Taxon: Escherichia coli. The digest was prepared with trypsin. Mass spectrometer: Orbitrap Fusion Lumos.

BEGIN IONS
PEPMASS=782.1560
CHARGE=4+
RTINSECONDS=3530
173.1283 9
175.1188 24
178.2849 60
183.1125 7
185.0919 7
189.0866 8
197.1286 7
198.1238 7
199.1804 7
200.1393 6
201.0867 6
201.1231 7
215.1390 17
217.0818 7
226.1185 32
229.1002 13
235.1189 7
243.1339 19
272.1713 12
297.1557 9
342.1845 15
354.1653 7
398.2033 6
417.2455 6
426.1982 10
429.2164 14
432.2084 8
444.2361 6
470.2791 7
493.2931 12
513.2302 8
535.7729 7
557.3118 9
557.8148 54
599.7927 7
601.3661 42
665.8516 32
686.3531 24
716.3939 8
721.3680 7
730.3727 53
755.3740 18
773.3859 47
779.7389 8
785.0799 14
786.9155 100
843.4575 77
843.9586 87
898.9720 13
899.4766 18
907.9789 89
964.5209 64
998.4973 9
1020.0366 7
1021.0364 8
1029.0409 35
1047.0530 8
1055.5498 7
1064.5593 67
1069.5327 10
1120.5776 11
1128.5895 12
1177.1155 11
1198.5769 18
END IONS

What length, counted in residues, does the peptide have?
Residue count: 27.

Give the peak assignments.
- 175.1188: y1
- 417.2455: y3
- 601.3661: y5
- 716.3939: y6
- 493.2931: y8^2
- 557.8148: y9^2
- 665.8516: y11^2
- 444.2361: y11^3
- 730.3727: y12^2
- 786.9155: y13^2
- 843.4575: y14^2
- 907.9789: y15^2
- 964.5209: y16^2
- 1029.0409: y17^2
- 1064.5593: y18^2
- 1128.5895: y19^2
- 1177.1155: y20^2
- 785.0799: y20^3
- 217.0818: b2
- 686.3531: b6
- 773.3859: b7
- 998.4973: b9
- 1069.5327: b10
- 1198.5769: b11
- 599.7927: b11^2
- 721.3680: y12-H2O^2
- 898.9720: y15-H2O^2
- 1020.0366: y17-H2O^2
- 1055.5498: y18-H2O^2
- 755.3740: b7-H2O
- 189.0866: a2
- 173.1283: int(LS-CO)
- 183.1125: int(LS-H2O)
- 185.0919: int(SP)
- 198.1238: int(PQ-CO)
- 201.0867: int(AE)
- 201.1231: int(LS)
- 215.1390: int(EL-CO)
- 226.1185: int(PQ)
- 229.1002: int(PM)
- 243.1339: int(EL)
- 297.1557: int(PQA)
- 342.1845: int(PML)
- 426.1982: int(PQAE)
- 429.2164: int(PMLS)
- 470.2791: int(KPML)
- 843.9586: y14^2+i
- 899.4766: y15-H2O^2+i

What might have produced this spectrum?
SEKPMLSPQAELELLETDERLDALLER (prob. 0.99)

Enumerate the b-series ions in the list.
b2, b6, b7, b9, b10 and b11.

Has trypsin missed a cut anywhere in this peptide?
The sequence shows 1: after R20.

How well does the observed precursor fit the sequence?
The m/z calculates to 782.1563, so the error is -0.4 ppm.